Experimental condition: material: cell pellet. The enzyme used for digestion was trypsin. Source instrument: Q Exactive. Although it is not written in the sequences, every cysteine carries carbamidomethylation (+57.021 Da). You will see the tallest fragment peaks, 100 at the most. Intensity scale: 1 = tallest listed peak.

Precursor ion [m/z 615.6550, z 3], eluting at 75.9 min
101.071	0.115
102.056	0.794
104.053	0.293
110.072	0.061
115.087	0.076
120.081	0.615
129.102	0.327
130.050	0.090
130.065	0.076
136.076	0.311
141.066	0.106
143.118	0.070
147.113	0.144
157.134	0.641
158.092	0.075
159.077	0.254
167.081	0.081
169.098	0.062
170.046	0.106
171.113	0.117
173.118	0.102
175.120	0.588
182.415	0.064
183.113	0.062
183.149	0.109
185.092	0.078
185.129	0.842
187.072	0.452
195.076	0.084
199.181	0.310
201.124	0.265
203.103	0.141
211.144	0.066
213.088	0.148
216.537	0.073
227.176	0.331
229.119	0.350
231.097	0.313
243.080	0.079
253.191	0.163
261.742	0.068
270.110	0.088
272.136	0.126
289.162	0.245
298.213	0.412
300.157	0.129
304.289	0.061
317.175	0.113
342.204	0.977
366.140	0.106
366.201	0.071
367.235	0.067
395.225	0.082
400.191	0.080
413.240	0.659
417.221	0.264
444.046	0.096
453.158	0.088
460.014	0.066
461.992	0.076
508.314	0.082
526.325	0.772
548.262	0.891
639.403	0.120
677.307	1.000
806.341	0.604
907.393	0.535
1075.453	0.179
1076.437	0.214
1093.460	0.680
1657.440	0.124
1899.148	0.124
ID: LAIIDLIGETEEMQNR
Estimated confidence: 0.99
Runners-up: none
Theoretical neutral mass: 1843.9350 Da
Cleavages seen: 12 of 15
Protein: Lipoprotein (HMPREF9195_00177, A0AA87TG25)
Position in protein: 57-72
Measured neutral mass: 1843.943 Da
Residues the ladder does not order: L1-A2, I4-D5, G8-E9
Fragment annotation: 101.071 (Imm-Q), 102.056 (Imm-E), 104.053 (Imm-M), 143.118 (internal IG-CO), 157.134 (a2), 158.092 (y1-NH3), 159.077 (internal GE-CO), 171.113 (internal IG), 175.120 (y1), 185.129 (b2), 187.072 (internal GE), 199.181 (internal II-CO), 201.124 (internal ID-CO), 203.103 (internal ET-CO), 213.088 (internal ET-H2O), 227.176 (internal II), 229.119 (internal ID), 231.097 (internal ET), 272.136 (y2-NH3), 289.162 (y2), 298.213 (b3), 300.157 (internal IGE), 342.204 (internal IID), 400.191 (y3-NH3), 413.240 (internal AIID), 417.221 (y3), 508.314 (b5-H2O), 526.325 (b5), 548.262 (y4), 639.403 (b6), 677.307 (y5), 806.341 (y6), 907.393 (y7), 1075.453 (y9-H2O), 1076.437 (y9-NH3), 1093.460 (y9)